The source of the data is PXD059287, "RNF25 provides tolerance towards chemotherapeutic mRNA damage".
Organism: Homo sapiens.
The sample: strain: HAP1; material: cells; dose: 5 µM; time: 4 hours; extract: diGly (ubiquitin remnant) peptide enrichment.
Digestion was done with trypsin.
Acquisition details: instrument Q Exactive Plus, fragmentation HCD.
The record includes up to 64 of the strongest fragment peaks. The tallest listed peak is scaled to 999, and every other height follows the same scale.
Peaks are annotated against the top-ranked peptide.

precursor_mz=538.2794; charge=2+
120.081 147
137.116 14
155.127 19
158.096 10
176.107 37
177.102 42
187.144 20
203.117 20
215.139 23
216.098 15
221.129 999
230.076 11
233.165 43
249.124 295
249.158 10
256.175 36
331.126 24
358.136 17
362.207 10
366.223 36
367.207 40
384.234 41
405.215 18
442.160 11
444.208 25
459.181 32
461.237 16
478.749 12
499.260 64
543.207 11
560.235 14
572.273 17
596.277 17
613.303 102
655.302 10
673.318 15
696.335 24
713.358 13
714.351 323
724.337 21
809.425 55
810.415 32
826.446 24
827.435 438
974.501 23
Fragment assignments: 155.127 y1, 256.175 y2, 384.234 y3, 499.260 y4, 613.303 y5, 714.351 y6, 827.435 y7, 974.501 y8, 249.124 b2, 362.207 b3, 137.116 y1-H2O, 366.223 y3-H2O, 367.207 y3-NH3, 596.277 y5-NH3, 696.335 y6-H2O, 809.425 y7-H2O, 810.415 y7-NH3, 405.215 y7-H2O++, 478.749 y8-H2O++, 221.129 a2, 187.144 internal LT-CO, 215.139 internal LT, 216.098 internal TN, 230.076 internal ND, 331.126 internal TND, 358.136 internal NDQ, 444.208 internal LTND, 459.181 internal TNDQ, 120.081 imm. F
Interpretation: TFLTNDQTK[+8.0142] 99%
Calculated mass: 1074.5437 Da
Bond coverage: 8 of 8
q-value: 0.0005
Measured neutral mass: 1074.544 Da